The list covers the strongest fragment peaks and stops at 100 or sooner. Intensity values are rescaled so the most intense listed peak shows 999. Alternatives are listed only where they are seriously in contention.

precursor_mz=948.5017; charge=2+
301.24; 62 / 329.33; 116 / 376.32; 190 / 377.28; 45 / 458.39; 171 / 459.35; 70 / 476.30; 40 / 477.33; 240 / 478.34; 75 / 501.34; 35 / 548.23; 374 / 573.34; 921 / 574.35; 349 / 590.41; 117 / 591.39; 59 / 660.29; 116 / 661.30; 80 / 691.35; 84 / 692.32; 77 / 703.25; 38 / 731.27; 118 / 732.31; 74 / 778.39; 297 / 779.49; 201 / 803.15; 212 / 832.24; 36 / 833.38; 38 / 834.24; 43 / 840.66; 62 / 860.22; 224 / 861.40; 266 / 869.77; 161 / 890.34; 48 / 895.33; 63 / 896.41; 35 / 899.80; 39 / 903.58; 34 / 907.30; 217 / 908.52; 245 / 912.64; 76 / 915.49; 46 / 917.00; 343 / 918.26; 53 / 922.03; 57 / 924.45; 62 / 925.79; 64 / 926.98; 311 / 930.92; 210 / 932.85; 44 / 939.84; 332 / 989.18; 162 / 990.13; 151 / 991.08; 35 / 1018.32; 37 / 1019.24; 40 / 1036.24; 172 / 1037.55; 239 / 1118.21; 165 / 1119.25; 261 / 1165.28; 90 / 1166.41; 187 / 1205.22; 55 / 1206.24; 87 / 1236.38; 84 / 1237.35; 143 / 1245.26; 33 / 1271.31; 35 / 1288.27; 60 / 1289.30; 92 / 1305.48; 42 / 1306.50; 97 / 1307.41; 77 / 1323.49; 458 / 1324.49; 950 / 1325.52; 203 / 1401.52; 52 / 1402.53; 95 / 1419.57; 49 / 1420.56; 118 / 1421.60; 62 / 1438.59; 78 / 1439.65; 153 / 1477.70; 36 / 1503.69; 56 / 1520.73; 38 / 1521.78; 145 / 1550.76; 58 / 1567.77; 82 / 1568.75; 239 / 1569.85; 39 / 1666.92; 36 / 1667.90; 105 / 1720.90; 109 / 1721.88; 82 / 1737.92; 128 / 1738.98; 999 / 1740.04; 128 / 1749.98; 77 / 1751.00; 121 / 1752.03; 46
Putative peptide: [TMT6plex]-VEDSAEEESTLTK[TMT6plex]
Certainty: strong
Mods: a TMT 6/10/11-plex tag on the N-terminus and a TMT 6/10/11-plex tag on K13
Elemental formula: C74[13C]8H136N16[15N]2O32
Calculated mass: 1894.9777 Da
Share of listed intensity explained: 40%
Bonds covered: 12 of 12
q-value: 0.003
Taxon: Homo sapiens
Cleavage: one end was not made by the enzyme
Residues whose order the peaks leave open: none
Explained peaks:
301.24	a1+
329.33	b1+
376.32	y1+
377.28	y1+ iso1
458.39	b2+
459.35	b2+ iso1
477.33	y2+
478.34	y2+ iso1
573.34	b3+
574.35	b3+ iso1
590.41	y3+
591.39	y3+ iso1
660.29	b4+
691.35	y4+
703.25	a5+
731.27	b5+
778.39	y5+
832.24	a6+
860.22	b6+
890.34	y6-NH3+
907.30	y6+
939.84	precursor-H2O++
989.18	b7+
1018.32	y7-H2O+
1036.24	y7+
1118.21	b8+
1165.28	y8+
1205.22	b9+
1236.38	y9+
1305.48	y10-H2O+
1306.50	b10+
1307.41	b10+ iso1
1323.49	y10+
1401.52	b11-H2O+
1419.57	b11+
1420.56	y11-H2O+
1438.59	y11+
1520.73	b12+
1567.77	y12+

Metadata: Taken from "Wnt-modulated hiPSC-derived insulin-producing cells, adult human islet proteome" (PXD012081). The biological material was derived from Homo sapiens. The sample: run type: fraction series; material: hiPSC-derived pancreatic endocrine cells and adult pancreatic islets (mixed in TMT pool); extract: basic pH reversed-phase peptide fraction. The proteins had been digested by trypsin. The peptide ions were fragmented by CID; the mass spectrometer was Orbitrap Fusion. Fragment tolerance: 0.5 m/z.